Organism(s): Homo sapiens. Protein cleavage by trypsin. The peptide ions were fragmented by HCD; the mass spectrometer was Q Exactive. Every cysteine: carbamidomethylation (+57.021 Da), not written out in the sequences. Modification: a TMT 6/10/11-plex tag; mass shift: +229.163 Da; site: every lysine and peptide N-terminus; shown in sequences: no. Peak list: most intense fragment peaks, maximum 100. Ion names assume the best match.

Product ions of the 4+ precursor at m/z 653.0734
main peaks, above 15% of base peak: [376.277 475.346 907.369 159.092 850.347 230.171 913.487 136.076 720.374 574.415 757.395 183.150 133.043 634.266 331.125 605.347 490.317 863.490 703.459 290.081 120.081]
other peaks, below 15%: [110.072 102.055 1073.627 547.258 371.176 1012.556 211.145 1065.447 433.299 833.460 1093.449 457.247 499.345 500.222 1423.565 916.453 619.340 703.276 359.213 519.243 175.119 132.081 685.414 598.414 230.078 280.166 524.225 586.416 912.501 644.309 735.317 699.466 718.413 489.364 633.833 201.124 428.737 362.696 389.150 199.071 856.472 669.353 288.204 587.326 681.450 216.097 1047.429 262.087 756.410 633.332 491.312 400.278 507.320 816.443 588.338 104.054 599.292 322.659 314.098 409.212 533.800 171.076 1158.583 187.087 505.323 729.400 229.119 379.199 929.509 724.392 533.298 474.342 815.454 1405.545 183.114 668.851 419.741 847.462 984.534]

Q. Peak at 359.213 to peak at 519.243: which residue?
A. The step is 160.030; cysteine (C) with carbamidomethylation has residue mass 160.031 and matches it.

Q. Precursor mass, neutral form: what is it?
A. Neutral mass = 4 × (m/z − 1.00728) = 2608.264 Da.

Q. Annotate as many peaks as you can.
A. 102.055 imm. E | 133.043 imm. C(cam) | 159.092 imm. W | 230.171 whole tag | 331.125 internal-TND | 359.213 b1 | 371.176 internal-PIC | 376.277 y1 | 389.150 internal-CEV | 475.346 y2 | 500.222 internal-PICE | 519.243 b2 | 574.415 y3 | 634.266 b3 | 703.459 y4 | 735.317 b4 | 850.347 b5 | 863.490 y5 | 907.369 b6 | 1065.447 a7 | 1073.627 y7 | 1093.449 b7 | 1405.545 b10-H2O | 1423.565 b10

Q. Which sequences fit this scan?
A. ECDTDGWTNDIPICEVVK - almost certain, 99%

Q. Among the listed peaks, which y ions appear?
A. y1, y2, y3, y4, y5 and y7.

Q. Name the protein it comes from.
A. Complement factor H (CFH, P08603), residues 128 to 145.

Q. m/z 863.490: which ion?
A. m/z: 863.490 | Ion: y5 | Description: the last 5 residues (CEVVK), charge 1+

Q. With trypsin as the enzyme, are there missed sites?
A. No, none.